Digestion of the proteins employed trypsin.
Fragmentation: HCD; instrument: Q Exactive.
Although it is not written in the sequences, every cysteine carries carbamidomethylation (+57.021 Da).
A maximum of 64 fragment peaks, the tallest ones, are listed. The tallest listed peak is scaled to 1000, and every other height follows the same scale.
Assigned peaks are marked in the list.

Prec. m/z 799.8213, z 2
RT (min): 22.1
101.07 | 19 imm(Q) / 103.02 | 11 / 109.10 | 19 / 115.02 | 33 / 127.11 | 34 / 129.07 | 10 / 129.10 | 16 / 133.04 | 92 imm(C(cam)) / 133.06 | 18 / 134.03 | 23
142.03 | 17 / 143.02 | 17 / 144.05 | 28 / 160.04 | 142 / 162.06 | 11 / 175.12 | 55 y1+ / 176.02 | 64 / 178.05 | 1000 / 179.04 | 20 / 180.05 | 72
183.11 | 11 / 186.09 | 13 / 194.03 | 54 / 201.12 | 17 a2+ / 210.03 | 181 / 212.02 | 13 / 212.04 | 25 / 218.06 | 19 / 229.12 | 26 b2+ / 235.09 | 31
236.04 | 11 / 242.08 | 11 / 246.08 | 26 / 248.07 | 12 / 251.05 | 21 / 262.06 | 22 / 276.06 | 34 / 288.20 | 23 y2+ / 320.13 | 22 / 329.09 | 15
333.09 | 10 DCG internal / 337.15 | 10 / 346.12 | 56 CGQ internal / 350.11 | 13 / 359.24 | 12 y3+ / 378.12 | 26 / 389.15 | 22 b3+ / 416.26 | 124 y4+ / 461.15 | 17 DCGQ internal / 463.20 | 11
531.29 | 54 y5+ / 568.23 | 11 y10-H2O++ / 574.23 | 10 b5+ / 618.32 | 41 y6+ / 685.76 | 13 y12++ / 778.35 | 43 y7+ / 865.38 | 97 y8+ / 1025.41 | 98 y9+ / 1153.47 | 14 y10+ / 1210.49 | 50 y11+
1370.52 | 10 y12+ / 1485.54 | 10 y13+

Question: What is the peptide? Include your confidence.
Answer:
* IDCGQCSCSN(deam)GALR [secure, 99%]